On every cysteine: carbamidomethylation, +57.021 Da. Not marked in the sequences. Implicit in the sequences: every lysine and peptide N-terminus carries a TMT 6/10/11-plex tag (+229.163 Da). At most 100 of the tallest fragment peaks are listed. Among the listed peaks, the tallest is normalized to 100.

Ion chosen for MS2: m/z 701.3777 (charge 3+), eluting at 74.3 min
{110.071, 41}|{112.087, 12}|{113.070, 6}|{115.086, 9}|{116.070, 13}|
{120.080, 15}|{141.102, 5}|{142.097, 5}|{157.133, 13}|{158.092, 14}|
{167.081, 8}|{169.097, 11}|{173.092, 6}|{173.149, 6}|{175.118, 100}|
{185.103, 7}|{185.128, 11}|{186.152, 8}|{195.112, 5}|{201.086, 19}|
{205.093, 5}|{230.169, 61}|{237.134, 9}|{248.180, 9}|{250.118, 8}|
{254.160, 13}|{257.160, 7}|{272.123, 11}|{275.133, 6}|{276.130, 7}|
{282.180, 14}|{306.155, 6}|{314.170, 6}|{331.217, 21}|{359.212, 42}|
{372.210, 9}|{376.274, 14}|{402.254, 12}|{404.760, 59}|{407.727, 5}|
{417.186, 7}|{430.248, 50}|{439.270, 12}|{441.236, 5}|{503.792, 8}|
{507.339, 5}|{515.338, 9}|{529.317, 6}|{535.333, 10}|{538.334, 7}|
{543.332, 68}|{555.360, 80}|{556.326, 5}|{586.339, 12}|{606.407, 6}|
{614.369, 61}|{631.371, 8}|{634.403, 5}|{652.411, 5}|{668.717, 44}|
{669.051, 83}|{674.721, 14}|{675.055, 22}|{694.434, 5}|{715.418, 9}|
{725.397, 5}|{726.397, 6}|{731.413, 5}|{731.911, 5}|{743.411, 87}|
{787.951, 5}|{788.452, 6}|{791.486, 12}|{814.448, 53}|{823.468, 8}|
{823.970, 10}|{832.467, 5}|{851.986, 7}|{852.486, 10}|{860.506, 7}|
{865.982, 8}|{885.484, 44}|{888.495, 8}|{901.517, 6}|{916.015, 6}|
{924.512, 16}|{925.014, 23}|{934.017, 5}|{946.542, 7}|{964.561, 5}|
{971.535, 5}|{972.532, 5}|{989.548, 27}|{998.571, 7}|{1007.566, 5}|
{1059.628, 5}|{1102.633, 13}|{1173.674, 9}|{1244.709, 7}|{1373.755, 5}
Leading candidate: EALAEAALES[Phospho]PRPALVR
Confidence in the match: 99%
Mods: phosphorylation on S10; Chemical formula: C86[13C]4H154N24[15N]O30P; Precursor error: -1.1 ppm; Backbone bonds with an ion: 11 of 16; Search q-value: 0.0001; Species: Homo sapiens; Neutral mass: 2101.111 Da; Order not shown by the fragments: E9-S10, P11-R12, P13-V16
Fragment matches:
112.087 → R-NH3 immonium
141.102 → PA-CO internal
157.133 → AL-CO internal
158.092 → y1-NH3
169.097 → PA internal
173.092 → AE-CO internal
175.118 → y1
185.128 → AL internal
201.086 → AE internal
230.169 → cleaved tag
254.160 → PR internal
257.160 → y2-NH3
272.123 → AEA internal
282.180 → PAL internal
314.170 → LAE internal
331.217 → a1
359.212 → b1
402.254 → a2
404.760 → y7 2+
430.248 → b2
439.270 → y8-H3PO4 2+
503.792 → y9-H3PO4 2+
515.338 → a3
535.333 → PRPAL internal
538.334 → y5-NH3
543.332 → b3
555.360 → y5
614.369 → b4
631.371 → y12-H3PO4 2+
634.403 → PRPALV internal
668.717 → precursor-H3PO4 3+
669.051 → precursor-H3PO4 3+ 13C
694.434 → y6-NH3
715.418 → a5
725.397 → b5-H2O
731.413 → y14-H3PO4 2+
731.911 → y14-H3PO4 2+ 13C
743.411 → b5
787.951 → y15-H3PO4 2+
788.452 → y15-H3PO4 2+ 13C
791.486 → y7-NH3
814.448 → b6
823.468 → y16-H3PO4 2+
823.970 → y16-H3PO4 2+ 13C
865.982 → b15-H3PO4 2+
885.484 → b7
998.571 → b8

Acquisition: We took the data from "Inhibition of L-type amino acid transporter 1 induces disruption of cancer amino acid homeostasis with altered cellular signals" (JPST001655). Species of origin: Homo sapiens. The sample: material: biliary tract cancer cells; strain: KKU-100; time: 15 min; extract: Fe(III)-IMAC phosphopeptide enrichment. Peptides were generated by digestion with trypsin. Instrument = Q Exactive.